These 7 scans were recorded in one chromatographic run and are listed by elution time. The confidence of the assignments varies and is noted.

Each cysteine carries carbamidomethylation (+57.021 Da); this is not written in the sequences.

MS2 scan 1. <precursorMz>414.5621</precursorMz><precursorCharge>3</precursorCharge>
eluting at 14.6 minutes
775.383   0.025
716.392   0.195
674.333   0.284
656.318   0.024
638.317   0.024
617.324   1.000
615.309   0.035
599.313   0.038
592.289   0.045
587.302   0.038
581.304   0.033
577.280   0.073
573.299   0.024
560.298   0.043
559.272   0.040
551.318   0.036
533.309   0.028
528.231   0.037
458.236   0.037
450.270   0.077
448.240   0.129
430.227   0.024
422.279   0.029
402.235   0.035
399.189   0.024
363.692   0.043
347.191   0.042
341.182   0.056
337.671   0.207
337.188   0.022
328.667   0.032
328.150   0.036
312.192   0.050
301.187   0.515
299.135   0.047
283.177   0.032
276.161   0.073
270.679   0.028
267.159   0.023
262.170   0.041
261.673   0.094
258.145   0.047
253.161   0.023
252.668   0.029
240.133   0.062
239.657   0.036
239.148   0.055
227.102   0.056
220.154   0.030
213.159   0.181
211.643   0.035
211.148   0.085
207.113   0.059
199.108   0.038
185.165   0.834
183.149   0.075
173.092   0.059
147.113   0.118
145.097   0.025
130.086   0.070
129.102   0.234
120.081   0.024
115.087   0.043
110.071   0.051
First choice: QKPITPETAEK (almost certain, 99%)
Modified residues: none
Calculated monoisotopic mass: 1240.6663 Da
Precursor error: -1.5 ppm
Peak assignments: y1 at 147.113 | y3 at 347.191 | y4 at 448.240 | y5 at 577.280 | y6 at 674.333 | y6 2+ at 337.671 | y7 at 775.383 | y1-H2O at 129.102 | y1-NH3 at 130.086 | y2-H2O at 258.145 | y4-H2O at 430.227 | y5-H2O at 559.272 | y6-H2O at 656.318 | y6-H2O 2+ at 328.667 | b2-H2O at 239.148 | b2-NH3 at 240.133 | b2-H2O 2+ at 120.081 | b3-NH3 at 337.188 | b4-NH3 at 450.270 | b5-NH3 at 551.318 | b5-NH3 2+ at 276.161 | internal PIT at 312.192 | internal TPE at 328.150 | internal PETA at 399.189 | internal PETAE at 528.231

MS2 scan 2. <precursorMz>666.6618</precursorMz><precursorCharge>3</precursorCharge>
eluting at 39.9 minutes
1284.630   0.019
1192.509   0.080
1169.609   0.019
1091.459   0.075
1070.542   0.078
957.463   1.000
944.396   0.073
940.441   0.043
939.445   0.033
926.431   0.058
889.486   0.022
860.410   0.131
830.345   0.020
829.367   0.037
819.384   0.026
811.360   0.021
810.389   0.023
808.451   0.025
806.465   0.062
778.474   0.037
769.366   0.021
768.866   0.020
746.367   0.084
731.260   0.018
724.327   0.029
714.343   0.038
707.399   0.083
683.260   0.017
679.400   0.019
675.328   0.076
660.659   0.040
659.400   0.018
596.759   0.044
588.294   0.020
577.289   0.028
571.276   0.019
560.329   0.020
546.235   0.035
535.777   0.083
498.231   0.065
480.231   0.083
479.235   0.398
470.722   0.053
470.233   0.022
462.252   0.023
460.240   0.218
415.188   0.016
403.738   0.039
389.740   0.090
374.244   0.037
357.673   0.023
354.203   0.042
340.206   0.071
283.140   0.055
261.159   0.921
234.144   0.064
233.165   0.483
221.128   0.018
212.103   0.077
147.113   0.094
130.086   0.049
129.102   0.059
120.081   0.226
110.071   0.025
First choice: unknown

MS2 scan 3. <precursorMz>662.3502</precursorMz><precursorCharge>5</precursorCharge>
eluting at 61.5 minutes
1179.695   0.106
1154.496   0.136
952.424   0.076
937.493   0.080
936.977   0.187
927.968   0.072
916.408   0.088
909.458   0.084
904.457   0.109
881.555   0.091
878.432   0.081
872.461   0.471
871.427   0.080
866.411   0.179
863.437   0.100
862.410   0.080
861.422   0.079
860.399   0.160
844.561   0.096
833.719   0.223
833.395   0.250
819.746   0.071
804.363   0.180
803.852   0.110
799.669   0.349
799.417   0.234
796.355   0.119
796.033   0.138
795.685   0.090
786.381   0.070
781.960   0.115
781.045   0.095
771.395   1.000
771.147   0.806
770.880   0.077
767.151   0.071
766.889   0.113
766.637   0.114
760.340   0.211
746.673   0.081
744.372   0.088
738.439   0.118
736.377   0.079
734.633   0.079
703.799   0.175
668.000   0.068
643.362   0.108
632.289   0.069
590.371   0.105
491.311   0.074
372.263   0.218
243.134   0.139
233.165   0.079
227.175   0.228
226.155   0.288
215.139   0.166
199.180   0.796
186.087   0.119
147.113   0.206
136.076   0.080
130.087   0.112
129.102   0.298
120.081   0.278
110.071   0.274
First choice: IIFEDDRCLAFHDISPQAPTHFLVIPKK (highly likely, 90%)
Modified residues: only the fixed ones
Calculated monoisotopic mass: 3306.7223 Da
Precursor error: -2.3 ppm
Peak assignments: y1 at 147.113 | y3 at 372.263 | y7 at 844.561 | y8 2+ at 491.311 | y10 2+ at 590.371 | y13 2+ at 738.439 | y14 2+ at 781.960 | y17 3+ at 643.362 | b2 at 227.175 | y1-H2O at 129.102 | y1-NH3 at 130.087 | b7-H2O at 871.427 | a2 at 199.180 | imm. H at 110.071 | imm. F at 120.081

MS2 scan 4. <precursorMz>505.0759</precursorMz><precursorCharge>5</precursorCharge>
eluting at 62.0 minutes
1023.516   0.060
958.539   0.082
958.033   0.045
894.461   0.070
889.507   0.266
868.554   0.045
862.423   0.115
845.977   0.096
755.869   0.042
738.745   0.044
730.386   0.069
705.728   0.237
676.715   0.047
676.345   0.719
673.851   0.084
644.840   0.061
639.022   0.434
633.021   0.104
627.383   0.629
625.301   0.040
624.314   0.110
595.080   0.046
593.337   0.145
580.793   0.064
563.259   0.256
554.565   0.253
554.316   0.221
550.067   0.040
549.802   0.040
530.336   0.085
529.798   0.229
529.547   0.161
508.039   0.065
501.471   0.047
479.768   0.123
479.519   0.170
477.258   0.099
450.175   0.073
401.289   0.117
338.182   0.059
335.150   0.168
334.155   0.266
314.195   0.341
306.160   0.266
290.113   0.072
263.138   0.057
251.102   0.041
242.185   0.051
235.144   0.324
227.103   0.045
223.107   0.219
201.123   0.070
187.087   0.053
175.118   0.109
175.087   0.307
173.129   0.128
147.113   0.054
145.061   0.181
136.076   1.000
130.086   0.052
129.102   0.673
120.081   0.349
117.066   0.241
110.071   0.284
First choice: GSYVSIHSSGFRDFLLKPELLR (almost certain, 99%)
Modified residues: none
Calculated monoisotopic mass: 2520.3489 Da
Precursor error: -2.3 ppm
Peak assignments: y1 at 175.118 | y3 at 401.289 | y4 at 530.336 | y5 at 627.383 | y5 2+ at 314.195 | y7 at 868.554 | y14 2+ at 845.977 | y15 2+ at 889.507 | y15 3+ at 593.337 | y16 2+ at 958.033 | y16 3+ at 639.022 | y17 3+ at 676.715 | y18 3+ at 705.728 | y19 3+ at 738.745 | b2 at 145.061 | b3-H2O at 290.113 | a2 at 117.066 | precursor-H2O 5+ at 501.471 | internal SI-CO at 173.129 | internal SI at 201.123 | internal SY-CO at 223.107 | internal PE at 227.103 | internal YV-CO at 235.144 | internal LK at 242.185 | internal SY at 251.102 | internal YV at 263.138 | internal SIH at 338.182 | imm. H at 110.071 | imm. F at 120.081 | imm. Y at 136.076 | y16 2+ M+1 at 958.539
Probable second peptide in the scan: FWLIDCR (2+, m/z 505.25): b2 at 334.155 | y2 at 335.150 | y3 at 450.175 | y4 at 563.259 | y5 at 676.345 | y6 at 862.423

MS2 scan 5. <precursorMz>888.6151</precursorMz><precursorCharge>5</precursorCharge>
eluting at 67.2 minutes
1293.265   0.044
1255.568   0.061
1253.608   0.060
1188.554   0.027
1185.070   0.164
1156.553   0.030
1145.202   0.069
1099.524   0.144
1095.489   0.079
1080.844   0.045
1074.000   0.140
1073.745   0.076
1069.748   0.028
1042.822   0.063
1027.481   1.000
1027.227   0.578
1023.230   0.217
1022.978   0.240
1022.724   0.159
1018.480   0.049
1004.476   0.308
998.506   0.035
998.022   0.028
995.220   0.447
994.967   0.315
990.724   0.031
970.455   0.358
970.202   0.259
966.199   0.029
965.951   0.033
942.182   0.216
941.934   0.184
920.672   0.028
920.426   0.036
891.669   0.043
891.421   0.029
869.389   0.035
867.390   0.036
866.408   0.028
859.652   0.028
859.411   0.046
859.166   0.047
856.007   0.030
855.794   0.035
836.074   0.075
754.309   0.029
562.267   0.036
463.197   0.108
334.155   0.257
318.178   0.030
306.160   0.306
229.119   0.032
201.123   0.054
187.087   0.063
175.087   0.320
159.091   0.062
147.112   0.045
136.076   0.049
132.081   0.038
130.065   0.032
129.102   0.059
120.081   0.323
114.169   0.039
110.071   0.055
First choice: FWEVISDEHGIDPTGSYHGDSDLQLERINVYYNEAAGNK (highly likely, 90%)
Modified residues: none
Calculated monoisotopic mass: 4438.0414 Da
Precursor error: -0.5 ppm
Protein: Tubulin beta-2A chain (TUBB2A, Q13885)
Location: 20-58
Species: Homo sapiens
Peak assignments: y1 at 147.112 | y3 at 318.178 | y8 at 866.408 | y17 2+ at 998.022 | y20 2+ at 1156.553 | y21 2+ at 1185.070 | y22 2+ at 1253.608 | y22 3+ at 836.074 | y27 3+ at 1004.476 | y28 3+ at 1042.822 | y30 3+ at 1099.524 | y31 3+ at 1145.202 | y34 3+ at 1255.568 | y35 3+ at 1293.265 | b2 at 334.155 | b3 at 463.197 | b4 at 562.267 | y1-H2O at 129.102 | b7-H2O at 859.411 | a2 at 306.160 | imm. H at 110.071 | imm. F at 120.081 | imm. Y at 136.076 | imm. W at 159.091

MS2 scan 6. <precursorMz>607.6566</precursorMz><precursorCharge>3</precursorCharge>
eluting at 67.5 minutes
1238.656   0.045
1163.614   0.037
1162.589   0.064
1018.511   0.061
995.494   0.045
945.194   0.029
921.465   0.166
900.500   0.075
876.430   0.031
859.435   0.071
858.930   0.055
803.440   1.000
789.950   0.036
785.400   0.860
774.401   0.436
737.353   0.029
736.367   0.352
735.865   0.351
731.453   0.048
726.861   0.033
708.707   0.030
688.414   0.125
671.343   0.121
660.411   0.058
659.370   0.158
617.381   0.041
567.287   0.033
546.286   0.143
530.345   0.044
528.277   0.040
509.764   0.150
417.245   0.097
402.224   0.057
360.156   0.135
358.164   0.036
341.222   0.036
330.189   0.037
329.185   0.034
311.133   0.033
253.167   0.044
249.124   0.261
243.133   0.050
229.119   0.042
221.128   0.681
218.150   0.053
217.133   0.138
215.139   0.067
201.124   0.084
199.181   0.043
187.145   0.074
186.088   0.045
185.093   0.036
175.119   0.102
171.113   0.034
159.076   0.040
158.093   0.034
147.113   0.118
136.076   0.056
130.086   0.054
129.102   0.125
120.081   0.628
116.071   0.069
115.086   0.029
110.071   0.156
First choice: IRLFSADPFDLEAQAK (almost certain, 99%)
Modified residues: none
Calculated monoisotopic mass: 1819.9468 Da
Precursor error: +0.6 ppm
Peak assignments: y1 at 147.113 | y2 at 218.150 | y4 at 417.245 | y5 at 546.286 | y6 at 659.370 | y6 2+ at 330.189 | y7 at 774.401 | y8 at 921.465 | y9 at 1018.511 | y9 2+ at 509.764 | b4 at 530.345 | b5 at 617.381 | b6 at 688.414 | b7 at 803.440 | b7 2+ at 402.224 | b8 at 900.500 | b10 at 1162.589 | y1-H2O at 129.102 | y1-NH3 at 130.086 | y2-NH3 at 201.124 | y3-NH3 at 329.185 | y5-H2O at 528.277 | b2-NH3 at 253.167 | internal SA at 159.076 | internal LE-CO at 215.139 | internal DL at 229.119 | internal LE at 243.133 | internal DLE at 358.164 | internal DPF at 360.156 | imm. F at 120.081

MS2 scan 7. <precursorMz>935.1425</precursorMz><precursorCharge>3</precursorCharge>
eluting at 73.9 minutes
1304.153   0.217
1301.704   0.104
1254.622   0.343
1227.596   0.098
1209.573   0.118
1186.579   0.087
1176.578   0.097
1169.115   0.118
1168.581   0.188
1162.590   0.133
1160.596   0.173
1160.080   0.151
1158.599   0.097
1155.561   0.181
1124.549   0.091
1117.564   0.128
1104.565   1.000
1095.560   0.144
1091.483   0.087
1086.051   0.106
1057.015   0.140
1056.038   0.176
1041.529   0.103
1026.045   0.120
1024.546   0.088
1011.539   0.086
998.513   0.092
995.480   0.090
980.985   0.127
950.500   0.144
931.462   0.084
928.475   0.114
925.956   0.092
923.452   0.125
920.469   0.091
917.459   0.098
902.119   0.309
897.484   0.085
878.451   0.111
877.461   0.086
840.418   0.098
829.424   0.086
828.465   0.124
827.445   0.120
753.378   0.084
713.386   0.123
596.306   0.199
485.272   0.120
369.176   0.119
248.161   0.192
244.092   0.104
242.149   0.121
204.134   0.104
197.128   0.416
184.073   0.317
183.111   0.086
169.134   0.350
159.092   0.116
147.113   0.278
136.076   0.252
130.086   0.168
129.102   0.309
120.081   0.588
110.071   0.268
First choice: VPVGDQPPDIEFQIRDMLMQFVTK (highly likely, 90%)
Modified residues: none
Calculated monoisotopic mass: 2802.4085 Da
Precursor error: -1.0 ppm
Peak assignments: y1 at 147.113 | y2 at 248.161 | y17 2+ at 1056.038 | y18 2+ at 1104.565 | y21 2+ at 1254.622 | y22 2+ at 1304.153 | y23 3+ at 902.119 | b2 at 197.128 | b6 at 596.306 | b20 2+ at 1155.561 | y1-H2O at 129.102 | y1-NH3 at 130.086 | y16-H2O 2+ at 998.513 | y18-H2O 2+ at 1095.560 | y19-NH3 2+ at 1160.080 | a2 at 169.134 | internal QI at 242.149 | internal DQ at 244.092 | internal PVGD at 369.176 | imm. F at 120.081

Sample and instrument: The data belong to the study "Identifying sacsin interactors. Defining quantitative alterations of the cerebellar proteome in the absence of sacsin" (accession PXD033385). Species in the dataset: Homo sapiens and Mus musculus. Recorded for this sample: strain: C57BL/6; material: cerebellum; genotype: wild type; extract: whole tissue lysate (8 M urea); method: Orbitrap Exploris 480. The digestion used trypsin. Fragmentation type: HCD.